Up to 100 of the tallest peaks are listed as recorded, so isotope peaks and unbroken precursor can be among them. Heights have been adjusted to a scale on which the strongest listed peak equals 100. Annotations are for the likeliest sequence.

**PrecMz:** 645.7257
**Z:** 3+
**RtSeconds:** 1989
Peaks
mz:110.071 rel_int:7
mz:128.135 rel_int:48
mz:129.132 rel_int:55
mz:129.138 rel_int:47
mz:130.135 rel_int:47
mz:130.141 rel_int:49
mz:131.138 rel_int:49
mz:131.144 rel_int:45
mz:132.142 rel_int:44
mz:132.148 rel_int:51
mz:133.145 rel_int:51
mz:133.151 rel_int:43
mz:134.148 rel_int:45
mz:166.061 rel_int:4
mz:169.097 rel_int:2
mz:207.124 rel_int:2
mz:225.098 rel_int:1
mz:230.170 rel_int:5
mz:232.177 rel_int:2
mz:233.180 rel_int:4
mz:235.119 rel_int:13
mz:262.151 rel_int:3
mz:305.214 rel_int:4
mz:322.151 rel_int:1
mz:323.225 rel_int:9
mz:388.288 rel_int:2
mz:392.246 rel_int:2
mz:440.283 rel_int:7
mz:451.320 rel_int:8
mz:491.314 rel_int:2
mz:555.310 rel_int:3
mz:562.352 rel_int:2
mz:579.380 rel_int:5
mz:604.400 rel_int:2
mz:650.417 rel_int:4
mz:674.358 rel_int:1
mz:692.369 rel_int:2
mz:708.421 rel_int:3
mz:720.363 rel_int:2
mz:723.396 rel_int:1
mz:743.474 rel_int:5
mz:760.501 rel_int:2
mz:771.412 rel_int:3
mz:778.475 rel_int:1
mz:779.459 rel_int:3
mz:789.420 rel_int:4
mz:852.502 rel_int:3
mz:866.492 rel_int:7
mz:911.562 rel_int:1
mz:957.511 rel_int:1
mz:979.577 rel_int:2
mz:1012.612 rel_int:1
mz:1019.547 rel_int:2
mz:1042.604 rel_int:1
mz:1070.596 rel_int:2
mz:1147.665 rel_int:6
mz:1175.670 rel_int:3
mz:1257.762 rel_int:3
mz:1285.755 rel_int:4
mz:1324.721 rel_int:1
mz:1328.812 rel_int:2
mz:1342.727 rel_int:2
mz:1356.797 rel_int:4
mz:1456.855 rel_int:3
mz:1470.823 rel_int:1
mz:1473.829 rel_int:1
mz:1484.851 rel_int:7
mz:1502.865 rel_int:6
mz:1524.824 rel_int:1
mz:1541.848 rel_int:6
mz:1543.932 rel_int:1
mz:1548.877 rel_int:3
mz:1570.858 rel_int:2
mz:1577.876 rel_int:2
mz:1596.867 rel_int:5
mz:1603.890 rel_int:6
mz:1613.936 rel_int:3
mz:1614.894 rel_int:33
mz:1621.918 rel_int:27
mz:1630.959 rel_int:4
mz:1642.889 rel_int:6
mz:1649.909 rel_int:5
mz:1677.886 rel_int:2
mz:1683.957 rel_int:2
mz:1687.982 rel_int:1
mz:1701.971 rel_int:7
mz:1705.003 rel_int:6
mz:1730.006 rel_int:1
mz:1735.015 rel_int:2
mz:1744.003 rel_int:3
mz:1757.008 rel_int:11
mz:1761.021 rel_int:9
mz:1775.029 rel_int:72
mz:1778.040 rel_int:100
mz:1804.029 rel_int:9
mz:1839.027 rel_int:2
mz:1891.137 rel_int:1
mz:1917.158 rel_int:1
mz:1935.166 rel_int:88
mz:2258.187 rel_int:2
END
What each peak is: 451.320 [y1], 579.380 [y2], 650.417 [y3], 778.475 [y4], 1175.670 [y8], 1543.932 [y11], 392.246 [b1], 491.314 [b2], 604.400 [b3], 760.501 [b4], 1285.755 [b9], 1356.797 [b10], 1484.851 [b11], 562.352 [y2-NH3], 743.474 [b4-NH3], 911.562 [b6-NH3], 1012.612 [b7-NH3], 1257.762 [a9], 1456.855 [a11], 1935.166 [prec], 305.214 [whole tag], 128.135 [reporter], 129.132 [reporter], 129.138 [reporter], 130.135 [reporter], 130.141 [reporter], 131.138 [reporter], 131.144 [reporter], 132.142 [reporter], 132.148 [reporter], 133.145 [reporter], 133.151 [reporter], 134.148 [reporter]
Candidate: (+304.21)-SVIRPATQQAQK(+304.21)
Estimated confidence: 90%
Modifications: a TMTpro tag on the N-terminus and a TMTpro tag on K12
Elemental formula: C72[13C]14H149N21[15N]4O24
Precursor error: -0.3 ppm
Likely interfering peptide: (+304.21)-PHSYPALSAEQK(+304.21) (3+, m/z 646.03): 708.421 [y3], 779.459 [y4], 789.420 [b4], 866.492 [y5], 957.511 [b6], 979.577 [y6], 1070.596 [b7], 1147.665 [y8]

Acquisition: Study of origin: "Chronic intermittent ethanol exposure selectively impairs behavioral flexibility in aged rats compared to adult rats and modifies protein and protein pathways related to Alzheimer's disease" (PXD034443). The sample is from Rattus norvegicus. Sample details: material: hippocampus; time: aged (70 weeks old at start); tmt mix: ethanol gavage and water gavage rats; fraction: 12. Proteins were digested with trypsin. Which instrument? Q Exactive HF.